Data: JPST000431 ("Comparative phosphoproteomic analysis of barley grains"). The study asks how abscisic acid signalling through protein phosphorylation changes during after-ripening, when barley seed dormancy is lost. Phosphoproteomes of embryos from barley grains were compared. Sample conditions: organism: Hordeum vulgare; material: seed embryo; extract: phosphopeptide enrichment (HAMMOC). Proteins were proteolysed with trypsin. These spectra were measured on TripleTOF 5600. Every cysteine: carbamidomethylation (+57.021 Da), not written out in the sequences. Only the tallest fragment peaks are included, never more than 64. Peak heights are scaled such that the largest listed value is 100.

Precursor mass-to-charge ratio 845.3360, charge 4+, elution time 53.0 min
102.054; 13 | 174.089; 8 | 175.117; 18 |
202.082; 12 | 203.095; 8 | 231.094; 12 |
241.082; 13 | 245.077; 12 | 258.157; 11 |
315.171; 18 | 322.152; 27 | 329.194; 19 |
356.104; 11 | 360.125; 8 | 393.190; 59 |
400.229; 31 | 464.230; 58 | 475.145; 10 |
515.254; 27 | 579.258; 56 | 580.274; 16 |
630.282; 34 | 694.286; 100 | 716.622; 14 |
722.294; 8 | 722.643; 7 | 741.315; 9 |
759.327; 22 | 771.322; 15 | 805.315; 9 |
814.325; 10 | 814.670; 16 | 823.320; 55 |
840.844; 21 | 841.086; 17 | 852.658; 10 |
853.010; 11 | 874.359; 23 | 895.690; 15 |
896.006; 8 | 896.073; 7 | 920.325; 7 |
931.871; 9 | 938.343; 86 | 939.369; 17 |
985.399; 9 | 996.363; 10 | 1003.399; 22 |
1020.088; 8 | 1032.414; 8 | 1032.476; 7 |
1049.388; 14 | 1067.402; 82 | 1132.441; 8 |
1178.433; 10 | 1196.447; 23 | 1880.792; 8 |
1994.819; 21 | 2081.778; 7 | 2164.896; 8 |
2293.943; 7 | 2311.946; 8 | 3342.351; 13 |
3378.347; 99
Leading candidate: NSIAGHGHDHDHGQDTGGSNSTEEDEDDAAM[Oxidation]R
Chance of being right: 90%
Mods: oxidation on M31 | Molecular formula: C129H192N46O60S | Matched intensity: 79% | Backbone bonds with an ion: 15 of 31 | Neutral mass: 3377.315 Da
Interpreted peaks: a(2) 174.09, y(1) 175.12, b(2) 202.08, int(ED) 245.08, y(2)-64 258.16, b(3) 315.17, y(2) 322.15, y(3)-64 329.19, y(3) 393.19, y(4)-64 400.23, y(4) 464.23, y(5) 579.26, b(6) 580.27, y(6) 694.29, y(7)-64 759.33, b(23)(3+) 771.32, y(7)-18 805.32, b(24)(3+) 814.33, y(7) 823.32, p-18(4+) 840.84, p-17(4+) 841.09, b(25)(3+) 852.66, y(8)-64 874.36, b(26)(3+) 895.69, y(8)-18 920.33, b(19)-18(2+) 931.87, y(8) 938.34, y(9)-64 1003.40, b(21)-18(2+) 1032.41, y(9)-18 1049.39, y(9) 1067.40, y(10)-64 1132.44, y(10)-18 1178.43, y(10) 1196.45, b(19) 1880.79, b(20) 1994.82, b(22)-18 2164.90, b(23)-18 2293.94, b(23) 2311.95, p 3378.35